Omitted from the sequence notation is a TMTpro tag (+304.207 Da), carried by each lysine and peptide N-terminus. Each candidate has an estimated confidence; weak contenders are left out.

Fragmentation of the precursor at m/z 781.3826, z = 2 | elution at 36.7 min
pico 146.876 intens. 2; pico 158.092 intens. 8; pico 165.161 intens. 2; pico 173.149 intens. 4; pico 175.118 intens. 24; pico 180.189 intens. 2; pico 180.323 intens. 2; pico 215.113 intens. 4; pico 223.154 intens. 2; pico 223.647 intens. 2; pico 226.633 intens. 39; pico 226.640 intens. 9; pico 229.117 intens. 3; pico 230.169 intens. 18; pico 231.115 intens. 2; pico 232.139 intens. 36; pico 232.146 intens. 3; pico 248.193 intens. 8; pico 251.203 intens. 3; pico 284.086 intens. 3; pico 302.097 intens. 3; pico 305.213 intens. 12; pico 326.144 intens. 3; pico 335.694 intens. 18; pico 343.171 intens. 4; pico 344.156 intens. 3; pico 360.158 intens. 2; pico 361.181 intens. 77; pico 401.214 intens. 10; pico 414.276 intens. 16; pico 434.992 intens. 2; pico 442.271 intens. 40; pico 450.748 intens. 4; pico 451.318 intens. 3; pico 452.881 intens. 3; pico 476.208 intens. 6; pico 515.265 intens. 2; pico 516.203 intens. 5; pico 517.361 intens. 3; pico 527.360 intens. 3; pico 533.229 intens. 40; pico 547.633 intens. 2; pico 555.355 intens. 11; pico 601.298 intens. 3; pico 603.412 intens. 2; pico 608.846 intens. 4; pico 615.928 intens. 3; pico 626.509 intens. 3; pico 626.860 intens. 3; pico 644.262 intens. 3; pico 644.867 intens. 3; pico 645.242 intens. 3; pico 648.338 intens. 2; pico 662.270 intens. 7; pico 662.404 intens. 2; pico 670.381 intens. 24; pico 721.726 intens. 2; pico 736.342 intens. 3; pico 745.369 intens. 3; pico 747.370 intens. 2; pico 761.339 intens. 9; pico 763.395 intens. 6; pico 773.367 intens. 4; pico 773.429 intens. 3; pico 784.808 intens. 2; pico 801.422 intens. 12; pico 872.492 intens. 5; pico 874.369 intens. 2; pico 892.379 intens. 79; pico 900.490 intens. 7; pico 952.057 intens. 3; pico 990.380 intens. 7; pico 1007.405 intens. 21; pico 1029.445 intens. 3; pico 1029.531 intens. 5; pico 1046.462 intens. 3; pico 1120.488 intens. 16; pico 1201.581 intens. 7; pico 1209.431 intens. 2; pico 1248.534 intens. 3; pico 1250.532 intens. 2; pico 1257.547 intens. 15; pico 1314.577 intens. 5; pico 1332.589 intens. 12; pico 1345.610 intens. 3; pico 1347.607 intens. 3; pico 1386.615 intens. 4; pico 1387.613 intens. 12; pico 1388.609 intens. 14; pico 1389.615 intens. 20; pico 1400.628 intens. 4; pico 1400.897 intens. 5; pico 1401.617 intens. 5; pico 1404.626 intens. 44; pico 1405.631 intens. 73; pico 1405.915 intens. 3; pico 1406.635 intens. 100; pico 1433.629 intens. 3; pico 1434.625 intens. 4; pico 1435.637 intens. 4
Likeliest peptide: HIDMVEGDEGR (99%)
Calculated mass: 1560.7527 Da | Error: -1.3 ppm | Share of listed intensity explained: 49% | Bond coverage: 10 of 10 | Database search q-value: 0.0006 | Source protein: Hexokinase-2 (Hk2, O08528) | Location: 244-254 | Protein's organism: Mus musculus | Precursor neutral mass: 1560.751 Da
Peak labels:
| m/z | ion |
|---|---|
| 158.092 | y1-NH3 |
| 175.118 | y1 |
| 215.113 | y2-NH3 |
| 229.117 | int ID |
| 231.115 | int MV |
| 232.139 | y2 |
| 284.086 | int EGD-H2O |
| 302.097 | int EGD |
| 305.213 | cleaved tag |
| 343.171 | y3-H2O |
| 344.156 | y3-NH3 |
| 360.158 | int IDM |
| 361.181 | y3 |
| 414.276 | a1 |
| 442.271 | b1 |
| 450.748 | b5++ |
| 476.208 | y4 |
| 515.265 | b6++ |
| 516.203 | y5-NH3 |
| 527.360 | a2 |
| 533.229 | y5 |
| 555.355 | b2 |
| 601.298 | b8++ |
| 644.262 | y6-H2O |
| 645.242 | y6-NH3 |
| 662.270 | y6 |
| 670.381 | b3 |
| 761.339 | y7 |
| 773.429 | a4 |
| 801.422 | b4 |
| 872.492 | a5 |
| 874.369 | y8-H2O |
| 892.379 | y8 |
| 900.490 | b5 |
| 990.380 | y9-NH3 |
| 1007.405 | y9 |
| 1029.531 | b6 |
| 1120.488 | y10 |
| 1201.581 | b8 |

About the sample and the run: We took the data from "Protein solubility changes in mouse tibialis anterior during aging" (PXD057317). The material is from Mus musculus. The sample: material: tibialis anterior muscle; fraction: 30. Enzyme used for proteolysis: trypsin. For these measurements the instrument was Orbitrap Exploris 480 and fragmentation was done by HCD.